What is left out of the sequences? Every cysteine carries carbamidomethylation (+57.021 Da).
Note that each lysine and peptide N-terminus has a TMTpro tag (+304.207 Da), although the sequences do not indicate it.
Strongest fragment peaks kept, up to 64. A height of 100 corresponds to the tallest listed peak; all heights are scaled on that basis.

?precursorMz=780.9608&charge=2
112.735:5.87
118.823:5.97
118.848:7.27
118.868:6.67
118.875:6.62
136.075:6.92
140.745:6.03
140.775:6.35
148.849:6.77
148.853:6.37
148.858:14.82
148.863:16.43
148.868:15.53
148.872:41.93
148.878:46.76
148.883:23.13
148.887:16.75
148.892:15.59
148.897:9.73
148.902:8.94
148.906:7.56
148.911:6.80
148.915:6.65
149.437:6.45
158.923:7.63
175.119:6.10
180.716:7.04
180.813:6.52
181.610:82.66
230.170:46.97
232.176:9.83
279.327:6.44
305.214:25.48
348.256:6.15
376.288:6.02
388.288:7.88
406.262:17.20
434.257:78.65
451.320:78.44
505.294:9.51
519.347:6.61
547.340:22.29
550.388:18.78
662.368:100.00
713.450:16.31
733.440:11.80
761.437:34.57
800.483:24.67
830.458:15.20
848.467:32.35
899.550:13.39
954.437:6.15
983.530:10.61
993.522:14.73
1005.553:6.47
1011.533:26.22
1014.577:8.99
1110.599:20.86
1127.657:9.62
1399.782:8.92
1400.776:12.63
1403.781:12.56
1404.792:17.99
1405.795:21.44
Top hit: EIDVSYVK (0.99)
PTMs: only the fixed ones
Monoisotopic mass: 1559.9056 Da
Error: +0.9 ppm
Explained intensity: 50%
Bond coverage: 7 of 7
Protein: Ephrin type-B receptor 4 (EPHB4, P54760)
Position in protein: 609-616
Neutral mass: 1559.907 Da
Stretches of unproven order: none
Interpreted peaks: imm. Y 136.075; whole tag 305.214; a1 406.262; b1 434.257; y1 451.320; a2 519.347; b2 547.340; y2 550.388; b3 662.368; y3 713.450; a4 733.440; b4 761.437; y4 800.483; b5-H2O 830.458; b5 848.467; y5 899.550; a6 983.530; b6-H2O 993.522; b6 1011.533; y6 1014.577; b7 1110.599; y7 1127.657

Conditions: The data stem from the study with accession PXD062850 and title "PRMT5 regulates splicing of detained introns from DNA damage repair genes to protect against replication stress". The sample comes from Homo sapiens. The study asks why Merkel cell carcinoma cells are sensitive to PRMT5 inhibition. Cells were treated with a PRMT5 inhibitor for 4, 8 or 12 days and profiled by multiplexed TMT proteomics, alongside CRISPR screening and transcriptome analysis of detained intron splicing. Sample details: material: Merkel cell carcinoma cells. Enzyme used for proteolysis: trypsin. MS instrument: Orbitrap Eclipse | fragmentation: HCD.